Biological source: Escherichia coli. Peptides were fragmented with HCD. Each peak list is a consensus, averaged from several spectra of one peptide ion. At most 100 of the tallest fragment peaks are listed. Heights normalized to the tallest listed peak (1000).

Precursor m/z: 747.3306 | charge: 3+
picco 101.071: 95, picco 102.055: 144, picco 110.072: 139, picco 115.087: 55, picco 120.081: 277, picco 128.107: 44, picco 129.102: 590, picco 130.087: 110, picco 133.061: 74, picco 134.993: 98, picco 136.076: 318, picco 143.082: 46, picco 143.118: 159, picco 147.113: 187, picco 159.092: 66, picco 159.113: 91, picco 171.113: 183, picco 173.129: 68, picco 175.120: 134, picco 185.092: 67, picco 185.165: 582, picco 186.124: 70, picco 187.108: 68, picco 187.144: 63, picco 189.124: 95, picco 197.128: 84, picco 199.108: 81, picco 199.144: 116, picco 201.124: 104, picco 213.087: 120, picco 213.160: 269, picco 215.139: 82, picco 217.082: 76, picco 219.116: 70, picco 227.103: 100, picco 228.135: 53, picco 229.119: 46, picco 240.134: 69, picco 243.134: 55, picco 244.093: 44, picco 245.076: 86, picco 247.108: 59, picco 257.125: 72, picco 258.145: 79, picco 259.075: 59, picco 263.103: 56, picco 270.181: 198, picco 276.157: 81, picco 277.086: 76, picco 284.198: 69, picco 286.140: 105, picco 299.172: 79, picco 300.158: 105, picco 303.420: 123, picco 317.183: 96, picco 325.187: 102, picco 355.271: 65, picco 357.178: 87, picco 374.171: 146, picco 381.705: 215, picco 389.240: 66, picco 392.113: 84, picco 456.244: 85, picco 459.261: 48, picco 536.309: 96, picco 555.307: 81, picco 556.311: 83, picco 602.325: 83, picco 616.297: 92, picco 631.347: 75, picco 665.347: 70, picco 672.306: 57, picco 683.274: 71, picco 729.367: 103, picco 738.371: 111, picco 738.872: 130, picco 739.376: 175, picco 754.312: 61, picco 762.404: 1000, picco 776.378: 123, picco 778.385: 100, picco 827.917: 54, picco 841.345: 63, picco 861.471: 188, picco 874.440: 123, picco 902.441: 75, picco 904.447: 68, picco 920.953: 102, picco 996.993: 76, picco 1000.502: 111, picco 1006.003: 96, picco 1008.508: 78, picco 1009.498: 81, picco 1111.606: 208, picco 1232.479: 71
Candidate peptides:
- DEKYM(ox)ASFDEM(ox)VPEFIEK | very strong, 99%
Formula: C99H146N20O35S2
Theoretical neutral mass: 2238.9701 Da
Share of listed intensity explained: 38%
Residues whose order the peaks leave open: D1-E2, K3-M5, F8-E10
Peak annotations: 102.055: imm. E; 120.081: imm. F; 129.102: y1-H2O; 130.087: y1-NH3; 136.076: imm. Y; 147.113: y1; 217.082: a2; 245.076: b2; 258.145: y2-H2O; 276.157: y2; 374.171: PEF internal; 381.705: y6 2+; 389.240: y3; 392.113: DEM(ox) internal; 536.309: y4; 616.297: PEFIE internal; 665.347: y5; 683.274: b5; 754.312: b6; 762.404: y6; 841.345: b7; 861.471: y7; 1008.508: y8; 1009.498: y8 13C; 1232.479: b10